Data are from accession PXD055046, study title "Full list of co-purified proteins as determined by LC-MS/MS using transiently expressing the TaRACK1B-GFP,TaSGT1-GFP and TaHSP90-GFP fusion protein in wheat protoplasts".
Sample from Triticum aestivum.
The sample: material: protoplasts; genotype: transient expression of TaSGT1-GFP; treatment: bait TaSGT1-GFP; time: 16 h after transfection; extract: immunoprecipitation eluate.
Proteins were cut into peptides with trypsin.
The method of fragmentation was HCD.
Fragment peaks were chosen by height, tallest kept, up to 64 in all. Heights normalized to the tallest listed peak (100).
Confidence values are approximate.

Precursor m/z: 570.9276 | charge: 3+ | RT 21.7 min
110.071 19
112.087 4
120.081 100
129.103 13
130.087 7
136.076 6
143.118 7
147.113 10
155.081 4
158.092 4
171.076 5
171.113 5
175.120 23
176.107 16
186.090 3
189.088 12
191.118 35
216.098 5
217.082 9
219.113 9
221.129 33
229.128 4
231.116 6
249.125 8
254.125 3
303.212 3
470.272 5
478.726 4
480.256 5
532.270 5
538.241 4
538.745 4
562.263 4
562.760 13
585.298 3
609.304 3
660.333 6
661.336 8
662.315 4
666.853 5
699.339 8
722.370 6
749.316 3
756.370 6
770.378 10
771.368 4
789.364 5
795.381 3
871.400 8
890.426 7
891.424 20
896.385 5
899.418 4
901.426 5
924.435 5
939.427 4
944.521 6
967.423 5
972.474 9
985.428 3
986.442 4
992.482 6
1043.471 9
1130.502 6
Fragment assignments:
y1 +K 147.113
y4 +SHV 470.272
y5 +D 585.298
y6 +N 699.339
y7 +A 770.378
y8 +E 899.418
y9 +S 986.442
y10 +G 1043.471
y11 +S 1130.502
b2 +AF 219.113
y1-H2O 129.103
y1-NH3 130.087
a2 191.118
imm. H 110.071
imm. F 120.081
Leading candidate: AFFTNSGSEANDSHVK
Reliability: high
Modified residues: none
Chemical formula: C73H107N21O27
Bond coverage: 10 of 15
Probably co-isolated: NRDFESFAR/2 at m/z 571.27, with y1 175.120, y4 480.256, b6 749.316, y6 756.370, b7 896.385, b8 967.423